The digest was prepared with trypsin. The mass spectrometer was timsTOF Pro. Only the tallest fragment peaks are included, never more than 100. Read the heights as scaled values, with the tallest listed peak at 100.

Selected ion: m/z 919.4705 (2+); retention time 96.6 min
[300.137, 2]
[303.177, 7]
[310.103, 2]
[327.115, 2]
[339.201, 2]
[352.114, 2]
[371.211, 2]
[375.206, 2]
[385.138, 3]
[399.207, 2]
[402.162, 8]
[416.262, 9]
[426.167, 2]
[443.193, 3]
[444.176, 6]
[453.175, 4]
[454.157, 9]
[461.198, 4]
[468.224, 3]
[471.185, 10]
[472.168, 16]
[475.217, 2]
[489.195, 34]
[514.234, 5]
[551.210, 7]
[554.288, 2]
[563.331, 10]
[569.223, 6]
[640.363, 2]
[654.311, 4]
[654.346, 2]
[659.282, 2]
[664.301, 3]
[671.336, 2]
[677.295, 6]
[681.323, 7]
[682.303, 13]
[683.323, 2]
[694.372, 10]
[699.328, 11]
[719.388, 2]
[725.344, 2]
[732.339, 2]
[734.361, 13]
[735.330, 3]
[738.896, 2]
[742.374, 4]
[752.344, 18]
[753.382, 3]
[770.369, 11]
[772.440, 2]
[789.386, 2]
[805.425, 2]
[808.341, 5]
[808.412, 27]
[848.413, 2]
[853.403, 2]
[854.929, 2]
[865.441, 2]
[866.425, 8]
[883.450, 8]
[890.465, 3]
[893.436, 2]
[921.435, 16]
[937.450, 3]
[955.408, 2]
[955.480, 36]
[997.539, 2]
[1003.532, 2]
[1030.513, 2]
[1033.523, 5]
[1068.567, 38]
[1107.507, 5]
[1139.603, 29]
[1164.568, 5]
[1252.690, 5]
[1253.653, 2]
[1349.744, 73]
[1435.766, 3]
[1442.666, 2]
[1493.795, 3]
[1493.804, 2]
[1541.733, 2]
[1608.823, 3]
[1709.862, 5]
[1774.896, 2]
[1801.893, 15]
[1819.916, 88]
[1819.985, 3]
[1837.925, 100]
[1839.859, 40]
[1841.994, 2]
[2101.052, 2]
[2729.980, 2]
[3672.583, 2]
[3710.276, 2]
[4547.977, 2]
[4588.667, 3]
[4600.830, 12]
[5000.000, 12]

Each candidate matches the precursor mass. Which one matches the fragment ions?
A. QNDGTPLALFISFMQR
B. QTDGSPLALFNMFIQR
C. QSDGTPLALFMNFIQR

Final answer: B, QTDGSPLALFNMFIQR.

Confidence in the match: 0.99
What each peak is: 303.177 (y2), 375.206 (internal LFN), 385.138 (b4-NH3), 402.162 (b4), 416.262 (y3), 461.198 (a5), 471.185 (b5-H2O), 472.168 (b5-NH3), 489.195 (b5), 563.331 (y4), 569.223 (b6-NH3), 671.336 (a7), 681.323 (b7-H2O), 682.303 (b7-NH3), 694.372 (y5), 699.328 (b7), 738.896 (y13-NH3 2+), 742.374 (a8), 770.369 (b8), 808.412 (y6), 865.441 (b9-H2O), 866.425 (b9-NH3), 883.450 (b9), 955.480 (y7), 1030.513 (b10), 1068.567 (y8), 1139.603 (y9), 1252.690 (y10), 1349.744 (y11), 1493.795 (y13), 1608.823 (y14), 1709.862 (y15), 1837.925 (p)